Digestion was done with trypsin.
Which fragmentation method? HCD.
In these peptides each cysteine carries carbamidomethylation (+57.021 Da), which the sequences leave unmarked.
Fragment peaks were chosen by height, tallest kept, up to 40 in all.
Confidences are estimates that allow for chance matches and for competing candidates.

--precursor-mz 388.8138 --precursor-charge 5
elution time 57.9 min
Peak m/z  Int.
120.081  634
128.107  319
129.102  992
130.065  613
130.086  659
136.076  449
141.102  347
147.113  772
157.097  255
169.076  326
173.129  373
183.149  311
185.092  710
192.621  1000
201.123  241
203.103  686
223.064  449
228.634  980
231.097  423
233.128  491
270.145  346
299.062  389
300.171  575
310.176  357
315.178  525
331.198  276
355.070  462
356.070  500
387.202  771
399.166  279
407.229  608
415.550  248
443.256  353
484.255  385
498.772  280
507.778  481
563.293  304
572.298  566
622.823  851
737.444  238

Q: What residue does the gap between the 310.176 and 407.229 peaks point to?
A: gap=97.053; residue=proline (P); residue mass=97.053

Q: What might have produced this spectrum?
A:
  IWSPLVTEEGKRHPYK (99%)

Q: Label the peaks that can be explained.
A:
129.102 y1-H2O
622.823 y10++
147.113 y1
387.202 b3
130.086 y1-NH3
407.229 y3
300.171 b2
572.298 y9++
507.778 y8++
136.076 imm. Y
484.255 b4
310.176 y2
443.256 y7++
563.293 y9-H2O++
498.772 y8-H2O++
415.550 y10+++

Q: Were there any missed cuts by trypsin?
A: 2 missed, following K11 and R12.

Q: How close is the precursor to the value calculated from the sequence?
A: Computed m/z 388.8136, giving +0.5 ppm error.